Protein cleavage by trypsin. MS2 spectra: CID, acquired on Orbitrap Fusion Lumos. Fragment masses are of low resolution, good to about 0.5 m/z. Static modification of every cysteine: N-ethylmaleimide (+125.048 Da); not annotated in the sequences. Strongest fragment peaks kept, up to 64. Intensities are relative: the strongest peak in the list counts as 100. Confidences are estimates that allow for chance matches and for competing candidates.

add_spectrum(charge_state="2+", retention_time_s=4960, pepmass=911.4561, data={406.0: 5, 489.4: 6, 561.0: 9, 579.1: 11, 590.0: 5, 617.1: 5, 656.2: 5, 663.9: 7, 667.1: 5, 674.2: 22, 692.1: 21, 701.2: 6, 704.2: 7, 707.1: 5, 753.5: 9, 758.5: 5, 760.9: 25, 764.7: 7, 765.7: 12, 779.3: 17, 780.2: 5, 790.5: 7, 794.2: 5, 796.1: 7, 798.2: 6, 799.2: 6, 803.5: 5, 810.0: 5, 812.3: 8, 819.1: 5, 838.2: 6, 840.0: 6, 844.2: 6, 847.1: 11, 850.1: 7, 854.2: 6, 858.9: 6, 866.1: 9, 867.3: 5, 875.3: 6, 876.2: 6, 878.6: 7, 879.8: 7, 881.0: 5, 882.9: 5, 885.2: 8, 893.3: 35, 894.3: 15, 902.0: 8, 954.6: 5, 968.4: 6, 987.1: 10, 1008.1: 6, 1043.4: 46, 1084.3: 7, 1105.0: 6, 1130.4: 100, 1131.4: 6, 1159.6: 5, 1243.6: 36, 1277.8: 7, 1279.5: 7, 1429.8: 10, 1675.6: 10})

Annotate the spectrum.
[(701.2, "y7"), (1043.4, "y10 +PNM"), (1130.4, "y11 +S"), (1243.6, "y12 +I"), (1429.8, "y14 +GE"), (765.7, "y15++ +T"), (847.1, "y16++ +Y"), (882.9, "y17++ +A"), (579.1, "b6"), (692.1, "b7 +I"), (779.3, "b8 +S"), (876.2, "b9 +P"), (1675.6, "b17"), (561.0, "b6-H2O"), (674.2, "b7-H2O"), (780.2, "b8 M+1"), (1131.4, "y11 M+1")]

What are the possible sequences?
GAYTGEISPNMLVDAGVK (confidence 99%)

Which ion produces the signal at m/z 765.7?
That peak, m/z 765.7, is y15++: the last 15 residues (TGEISPNMLVDAGVK), charge 2+.

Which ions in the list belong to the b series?
b6, b7, b8, b9 and b17.

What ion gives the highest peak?
Peak m/z 1130.4 -> y11: the last 11 residues (SPNMLVDAGVK), charge 1+.